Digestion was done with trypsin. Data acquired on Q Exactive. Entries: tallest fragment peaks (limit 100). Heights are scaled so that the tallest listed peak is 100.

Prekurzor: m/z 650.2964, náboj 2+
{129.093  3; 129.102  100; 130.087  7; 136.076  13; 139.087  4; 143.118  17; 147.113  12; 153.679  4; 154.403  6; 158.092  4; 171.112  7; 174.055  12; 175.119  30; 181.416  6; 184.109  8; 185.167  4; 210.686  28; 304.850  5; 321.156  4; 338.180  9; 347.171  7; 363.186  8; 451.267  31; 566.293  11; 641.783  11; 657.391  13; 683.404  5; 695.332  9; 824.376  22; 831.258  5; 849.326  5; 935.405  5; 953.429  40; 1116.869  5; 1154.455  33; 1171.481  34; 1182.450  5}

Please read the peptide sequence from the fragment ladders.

A neutral mass of 1298.578 Da follows from the precursor at m/z 650.2964 with charge 2+.

Here is the y series, read from the C-terminus and starting from water plus a proton (19.018):
y1 175.119: +156.101 = R
y2 338.180: +163.061 = Y
y3 451.267: +113.087 = L/I
y4 566.293: +115.026 = D
y5 695.332: +129.039 = E
y6 824.376: +129.044 = E
y7 953.429: +129.053 = E
y? 1171.481: +218.052 = a gap (could be C + D, in either order)
Last y -> MH+ (whole peptide): 128.10 = K

b ladder from the N-terminus, baseline proton = 1.007:
b? 347.171: +346.164 = a gap, left open
b? 849.326: +502.155 = a gap, left open
End of the b ladder to MH+ - H2O: 432.25 = a gap, left open

Partial sequence: K<218.052>EEEDLYR. Read L as L or I.

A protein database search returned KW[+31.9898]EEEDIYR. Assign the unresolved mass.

- W[+31.9898]: calculated 218.069, observed 218.052
Total: 1298.578 Da calculated, 1298.578 Da from the precursor.

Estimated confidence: strong, 90%
Ions assigned: 953.429 -> y7; 1171.481 -> y8; 1154.455 -> y8-NH3; 451.267 -> y3; 175.119 -> y1; 824.376 -> y6; 136.076 -> immonium Y; 641.783 -> prec-NH3²⁺; 566.293 -> y4; 695.332 -> y5; 338.180 -> y2; 347.171 -> b2; 849.326 -> b6; 935.405 -> y7-H2O; 158.092 -> y1-NH3; 321.156 -> y2-NH3